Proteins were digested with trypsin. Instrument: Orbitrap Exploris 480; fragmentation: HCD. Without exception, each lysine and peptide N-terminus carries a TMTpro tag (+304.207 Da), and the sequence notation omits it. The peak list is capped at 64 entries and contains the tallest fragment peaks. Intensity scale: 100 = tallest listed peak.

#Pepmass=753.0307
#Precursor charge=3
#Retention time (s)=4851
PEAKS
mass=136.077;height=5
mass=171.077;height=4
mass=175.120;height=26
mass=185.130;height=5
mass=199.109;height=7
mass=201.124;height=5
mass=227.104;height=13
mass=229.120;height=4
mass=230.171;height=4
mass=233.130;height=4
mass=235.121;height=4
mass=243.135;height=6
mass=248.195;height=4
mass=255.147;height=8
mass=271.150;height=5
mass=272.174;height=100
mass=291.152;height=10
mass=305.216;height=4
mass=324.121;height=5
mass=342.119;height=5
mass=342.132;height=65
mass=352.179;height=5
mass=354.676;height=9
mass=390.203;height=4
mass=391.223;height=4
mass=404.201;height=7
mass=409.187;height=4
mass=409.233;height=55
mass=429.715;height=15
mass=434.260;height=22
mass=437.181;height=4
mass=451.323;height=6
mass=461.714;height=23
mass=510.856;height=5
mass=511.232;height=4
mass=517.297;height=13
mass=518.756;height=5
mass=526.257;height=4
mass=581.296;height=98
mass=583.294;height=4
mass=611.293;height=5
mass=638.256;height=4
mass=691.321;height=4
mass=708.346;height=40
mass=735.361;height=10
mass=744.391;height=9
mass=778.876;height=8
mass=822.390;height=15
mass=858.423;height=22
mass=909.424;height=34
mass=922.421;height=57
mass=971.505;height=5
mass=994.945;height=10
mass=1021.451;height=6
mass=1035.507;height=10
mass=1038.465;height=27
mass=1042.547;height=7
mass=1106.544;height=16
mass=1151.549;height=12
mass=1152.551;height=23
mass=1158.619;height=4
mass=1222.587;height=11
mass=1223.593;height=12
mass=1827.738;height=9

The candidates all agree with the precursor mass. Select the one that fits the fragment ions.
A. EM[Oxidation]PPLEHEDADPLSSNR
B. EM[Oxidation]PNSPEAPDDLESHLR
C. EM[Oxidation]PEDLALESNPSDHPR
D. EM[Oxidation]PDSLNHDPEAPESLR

C (EM[Oxidation]PEDLALESNPSDHPR).

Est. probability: 0.99
Peak annotations:
| m/z | ion |
|---|---|
| 175.120 | y1+ |
| 272.174 | y2+ |
| 409.233 | y3+ |
| 611.293 | y5+ |
| 708.346 | y6+ |
| 354.676 | y6++ |
| 822.390 | y7+ |
| 909.424 | y8+ |
| 1038.465 | y9+ |
| 1151.549 | y10+ |
| 1222.587 | y11+ |
| 434.260 | b1+ |
| 581.296 | b2+ |
| 922.421 | b5+ |
| 1035.507 | b6+ |
| 1106.544 | b7+ |
| 255.147 | y2-NH3+ |
| 391.223 | y3-H2O+ |
| 691.321 | y6-NH3+ |
| 517.297 | b2-CH4SO+ |
| 858.423 | b5-CH4SO+ |
| 971.505 | b6-CH4SO+ |
| 1042.547 | b7-CH4SO+ |
| 185.130 | internal-LA |
| 199.109 | internal-PE-CO |
| 201.124 | internal-DL-CO |
| 227.104 | internal-PE |
| 229.120 | internal-DL |
| 235.121 | internal-HP |
| 243.135 | internal-LE |
| 324.121 | internal-PED-H2O |
| 342.132 | internal-PED |
| 437.181 | internal-PSDH |
| 526.257 | internal-PEDLA |
| 305.216 | cleaved tag |
| 1223.593 | y11+ isotope |